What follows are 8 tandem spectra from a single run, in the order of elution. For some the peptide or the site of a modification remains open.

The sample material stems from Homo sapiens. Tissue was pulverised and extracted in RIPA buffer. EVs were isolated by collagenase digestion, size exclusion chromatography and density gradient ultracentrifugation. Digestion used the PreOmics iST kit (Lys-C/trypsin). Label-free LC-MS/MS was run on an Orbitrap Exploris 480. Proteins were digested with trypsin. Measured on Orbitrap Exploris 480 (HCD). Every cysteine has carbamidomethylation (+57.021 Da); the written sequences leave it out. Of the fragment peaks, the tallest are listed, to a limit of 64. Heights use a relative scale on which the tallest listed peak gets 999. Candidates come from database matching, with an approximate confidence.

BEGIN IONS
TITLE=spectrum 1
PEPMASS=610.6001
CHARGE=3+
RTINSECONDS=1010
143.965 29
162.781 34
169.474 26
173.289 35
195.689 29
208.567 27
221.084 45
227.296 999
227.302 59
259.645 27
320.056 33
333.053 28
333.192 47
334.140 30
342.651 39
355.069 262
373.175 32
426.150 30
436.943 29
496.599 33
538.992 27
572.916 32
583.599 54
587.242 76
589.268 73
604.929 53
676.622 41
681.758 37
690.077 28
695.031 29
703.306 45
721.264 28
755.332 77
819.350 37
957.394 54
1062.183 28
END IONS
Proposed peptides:
#1 [+42.0106]-ADSRDPASDQM[+15.9949]QHWK, probability 0.90
Mods: acetylation on the N-terminus and oxidation on M11 | Bond coverage: 7 of 14 | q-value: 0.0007 | From protein: Catalase (CAT, P04040) | Position in protein: 2-16 | Precursor neutral mass: 1828.778 Da
Assigned peaks:
* 333.192 = y2
* 373.175 = y5^2+
* 572.916 = y14^3+
* 587.242 = b5
* 342.651 = b6^2+
* 755.332 = b7
* 957.394 = b9
* 334.140 = b6-NH3^2+
* 589.268 = parent-CH4SO^3+
* 604.929 = parent-NH3^3+

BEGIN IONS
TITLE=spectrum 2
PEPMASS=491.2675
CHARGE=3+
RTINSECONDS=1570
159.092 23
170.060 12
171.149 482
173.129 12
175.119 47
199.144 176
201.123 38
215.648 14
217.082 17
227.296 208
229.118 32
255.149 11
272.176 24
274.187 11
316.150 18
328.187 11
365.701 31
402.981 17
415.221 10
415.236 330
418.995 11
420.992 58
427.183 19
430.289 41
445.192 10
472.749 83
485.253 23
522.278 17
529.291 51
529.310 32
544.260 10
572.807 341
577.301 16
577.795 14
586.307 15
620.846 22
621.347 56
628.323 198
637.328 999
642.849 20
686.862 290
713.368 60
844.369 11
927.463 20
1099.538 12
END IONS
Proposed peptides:
#1 VVESLDVGQDRVR, probability 0.99
Mods: none | Bond coverage: 10 of 12 | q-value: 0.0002 | From protein: Collagen alpha-3(VI) chain (COL6A3, P12111) | Position in protein: 1054-1066 | Precursor neutral mass: 1470.781 Da
Assigned peaks:
* 175.119 = y1
* 274.187 = y2
* 430.289 = y3
* 215.648 = y3^2+
* 365.701 = y6^2+
* 415.236 = y7^2+
* 472.749 = y8^2+
* 529.291 = y9^2+
* 572.807 = y10^2+
* 637.328 = y11^2+
* 686.862 = y12^2+
* 199.144 = b2
* 328.187 = b3
* 415.221 = b4
* 713.368 = y6-NH3
* 628.323 = y11-H2O^2+
* 171.149 = a2
* 173.129 = int SL-CO
* 201.123 = int SL
* 217.082 = int ES
* 229.118 = int VE
* 316.150 = int VES
* 445.192 = int ESLD

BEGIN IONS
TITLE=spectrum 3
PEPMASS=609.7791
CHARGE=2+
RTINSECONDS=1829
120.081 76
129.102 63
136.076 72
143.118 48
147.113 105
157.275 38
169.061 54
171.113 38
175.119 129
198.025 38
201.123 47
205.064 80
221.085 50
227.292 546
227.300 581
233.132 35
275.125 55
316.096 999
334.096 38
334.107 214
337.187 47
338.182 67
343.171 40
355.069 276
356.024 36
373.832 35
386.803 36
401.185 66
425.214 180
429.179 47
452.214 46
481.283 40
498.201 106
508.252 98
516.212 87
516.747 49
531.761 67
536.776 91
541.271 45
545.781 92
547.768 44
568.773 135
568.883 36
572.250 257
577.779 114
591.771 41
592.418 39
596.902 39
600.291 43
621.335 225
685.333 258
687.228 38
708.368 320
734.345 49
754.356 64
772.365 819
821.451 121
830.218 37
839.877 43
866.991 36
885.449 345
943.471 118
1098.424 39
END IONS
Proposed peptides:
#1 EGM[+15.9949]LSIM[+15.9949]SYR, probability 0.99
Mods: oxidation on M3 and oxidation on M7 | Bond coverage: 8 of 9 | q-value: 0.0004 | From protein: Complement C5 (C5, P01031) | Position in protein: 1051-1060 | Precursor neutral mass: 1217.544 Da
Assigned peaks:
* 175.119 = y1
* 338.182 = y2
* 425.214 = y3
* 572.250 = y4
* 685.333 = y5
* 343.171 = y5^2+
* 772.365 = y6
* 885.449 = y7
* 516.747 = y8^2+
* 334.107 = b3
* 508.252 = y4-CH4SO
* 621.335 = y5-CH4SO
* 708.368 = y6-CH4SO
* 754.356 = y6-H2O
* 821.451 = y7-CH4SO
* 169.061 = b2-H2O
* 316.096 = b3-H2O
* 429.179 = b4-H2O
* 516.212 = b5-H2O
* 577.779 = parent-CH4SO^2+
* 201.123 = int LS
* 205.064 = int GM[+15.9949]
* 136.076 = Y immonium

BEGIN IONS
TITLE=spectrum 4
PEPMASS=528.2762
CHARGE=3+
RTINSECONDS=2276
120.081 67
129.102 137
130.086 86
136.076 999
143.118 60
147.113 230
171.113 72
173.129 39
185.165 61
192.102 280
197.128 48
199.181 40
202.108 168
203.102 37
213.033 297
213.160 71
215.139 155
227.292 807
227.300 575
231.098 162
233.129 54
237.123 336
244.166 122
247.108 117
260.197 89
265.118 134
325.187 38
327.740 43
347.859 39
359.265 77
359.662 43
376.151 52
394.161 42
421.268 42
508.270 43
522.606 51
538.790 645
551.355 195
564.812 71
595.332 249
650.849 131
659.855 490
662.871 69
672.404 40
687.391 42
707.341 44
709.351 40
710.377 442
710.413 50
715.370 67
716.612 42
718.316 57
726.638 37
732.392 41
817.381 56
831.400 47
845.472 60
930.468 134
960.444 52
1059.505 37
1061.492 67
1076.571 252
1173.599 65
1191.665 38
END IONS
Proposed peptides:
#1 YTELPYGREDVLK, probability 0.99
Mods: none | Bond coverage: 7 of 12 | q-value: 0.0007 | From protein: Cathepsin S (CTSS, P25774) | Position in protein: 227-239 | Precursor neutral mass: 1581.807 Da
Assigned peaks:
* 147.113 = y1
* 260.197 = y2
* 359.265 = y3
* 1076.571 = y9
* 538.790 = y9^2+
* 595.332 = y10^2+
* 659.855 = y11^2+
* 710.377 = y12^2+
* 265.118 = b2
* 394.161 = b3
* 129.102 = y1-H2O
* 130.086 = y1-NH3
* 650.849 = y11-H2O^2+
* 247.108 = b2-H2O
* 376.151 = b3-H2O
* 237.123 = a2
* 185.165 = int VL-CO
* 203.102 = int TE-CO
* 213.160 = int VL
* 231.098 = int TE
* 718.316 = int PYGRED
* 136.076 = Y immonium

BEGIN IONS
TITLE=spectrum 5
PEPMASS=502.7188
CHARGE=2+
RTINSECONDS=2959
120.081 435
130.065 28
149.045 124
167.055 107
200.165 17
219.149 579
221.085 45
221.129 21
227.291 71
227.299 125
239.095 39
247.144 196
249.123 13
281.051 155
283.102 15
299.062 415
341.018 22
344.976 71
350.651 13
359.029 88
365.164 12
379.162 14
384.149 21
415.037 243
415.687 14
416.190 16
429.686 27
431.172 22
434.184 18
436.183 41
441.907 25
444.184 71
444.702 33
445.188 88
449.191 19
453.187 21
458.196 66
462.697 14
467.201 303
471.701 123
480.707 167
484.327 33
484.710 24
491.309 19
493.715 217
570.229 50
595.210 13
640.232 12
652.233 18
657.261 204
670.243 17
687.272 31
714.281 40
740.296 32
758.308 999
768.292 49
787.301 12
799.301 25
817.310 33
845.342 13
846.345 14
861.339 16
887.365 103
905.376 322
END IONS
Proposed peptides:
#1 VCYFMER, probability 0.60
#2 something unlisted, probability 0.40
Precursor neutral mass: 1003.423 Da
Assigned peaks:
* 905.376 = y6
* 453.187 = y6^2+
* 570.229 = b4
* 887.365 = y6-H2O
* 444.184 = y6-H2O^2+
* 493.715 = parent-H2O^2+
* 120.081 = F immonium

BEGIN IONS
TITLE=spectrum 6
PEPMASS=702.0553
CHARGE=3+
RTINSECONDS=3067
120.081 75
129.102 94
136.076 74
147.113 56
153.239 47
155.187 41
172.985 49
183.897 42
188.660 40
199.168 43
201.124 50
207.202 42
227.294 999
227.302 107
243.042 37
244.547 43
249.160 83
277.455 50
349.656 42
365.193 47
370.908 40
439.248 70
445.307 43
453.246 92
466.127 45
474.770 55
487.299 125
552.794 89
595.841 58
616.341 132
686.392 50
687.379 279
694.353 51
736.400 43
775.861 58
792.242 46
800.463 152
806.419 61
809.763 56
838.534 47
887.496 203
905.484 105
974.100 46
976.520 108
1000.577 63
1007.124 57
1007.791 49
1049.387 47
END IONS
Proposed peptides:
#1 ILEAHQNVAQLSLAEAQLR, probability 0.99
Mods: none | Bond coverage: 9 of 18 | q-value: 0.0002 | From protein: Fermitin family homolog 3 (FERMT3, Q86UX7) | Position in protein: 524-542 | Precursor neutral mass: 2103.144 Da
Assigned peaks:
* 487.299 = y4
* 616.341 = y5
* 687.379 = y6
* 800.463 = y7
* 887.496 = y8
* 1000.577 = y9
* 806.419 = b7
* 905.484 = b8
* 453.246 = b8^2+
* 976.520 = b9
* 552.794 = b10^2+
* 736.400 = b14-NH3^2+

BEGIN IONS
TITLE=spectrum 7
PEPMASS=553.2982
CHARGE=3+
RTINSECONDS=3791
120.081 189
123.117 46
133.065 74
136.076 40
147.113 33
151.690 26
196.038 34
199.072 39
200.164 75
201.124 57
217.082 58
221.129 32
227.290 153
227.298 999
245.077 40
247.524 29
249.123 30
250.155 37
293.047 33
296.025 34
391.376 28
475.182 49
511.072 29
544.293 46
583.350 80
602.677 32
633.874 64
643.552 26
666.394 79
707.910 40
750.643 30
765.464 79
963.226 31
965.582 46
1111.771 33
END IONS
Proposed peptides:
#1 EDFTSLSLVLYSRK, probability 0.99
Mods: none | Bond coverage: 7 of 13 | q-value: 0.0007 | From protein: Vitamin D-binding protein (GC, P02774) | Position in protein: 38-51 | Precursor neutral mass: 1656.873 Da
Assigned peaks:
* 147.113 = y1
* 666.394 = y5
* 765.464 = y6
* 965.582 = y8
* 583.350 = y10^2+
* 633.874 = y11^2+
* 245.077 = b2
* 475.182 = b4-H2O
* 217.082 = a2
* 120.081 = F immonium
* 136.076 = Y immonium

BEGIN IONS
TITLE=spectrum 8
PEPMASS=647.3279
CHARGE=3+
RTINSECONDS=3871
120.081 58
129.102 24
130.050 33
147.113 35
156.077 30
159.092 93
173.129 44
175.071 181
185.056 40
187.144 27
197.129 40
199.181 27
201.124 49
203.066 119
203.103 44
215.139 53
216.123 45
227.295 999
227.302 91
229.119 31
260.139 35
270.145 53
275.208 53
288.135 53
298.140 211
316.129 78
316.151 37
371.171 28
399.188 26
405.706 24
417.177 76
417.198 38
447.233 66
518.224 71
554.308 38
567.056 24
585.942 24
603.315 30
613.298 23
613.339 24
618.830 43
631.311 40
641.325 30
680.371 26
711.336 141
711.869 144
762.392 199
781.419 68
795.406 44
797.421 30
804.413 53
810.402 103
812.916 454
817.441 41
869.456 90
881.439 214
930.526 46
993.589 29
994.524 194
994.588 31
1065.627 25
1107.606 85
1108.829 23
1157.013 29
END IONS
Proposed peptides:
#1 DSITTWEILAVSM[+15.9949]SDKK, probability 0.99
Mods: oxidation on M13 | Bond coverage: 12 of 16 | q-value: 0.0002 | From protein: Complement C3 (C3, P01024) | Position in protein: 797-813 | Precursor neutral mass: 1938.962 Da
Assigned peaks:
* 147.113 = y1
* 275.208 = y2
* 711.336 = y6
* 810.402 = y7
* 405.706 = y7^2+
* 881.439 = y8
* 994.524 = y9
* 1107.606 = y10
* 554.308 = y10^2+
* 618.830 = y11^2+
* 711.869 = y12^2+
* 762.392 = y13^2+
* 812.916 = y14^2+
* 869.456 = y15^2+
* 203.066 = b2
* 316.151 = b3
* 417.198 = b4
* 129.102 = y1-H2O
* 817.441 = y8-CH4SO
* 930.526 = y9-CH4SO
* 185.056 = b2-H2O
* 298.140 = b3-H2O
* 399.188 = b4-H2O
* 175.071 = a2
* 641.325 = parent-H2O^3+
* 173.129 = int SI-CO
* 187.144 = int IT-CO
* 197.129 = int IT-H2O
* 201.124 = int SI
* 203.103 = int TT
* 215.139 = int IT
* 260.139 = int TW-CO
* 288.135 = int TW
* 316.129 = int WE
* 417.177 = int TWE
* 518.224 = int TTWE
* 159.092 = W immonium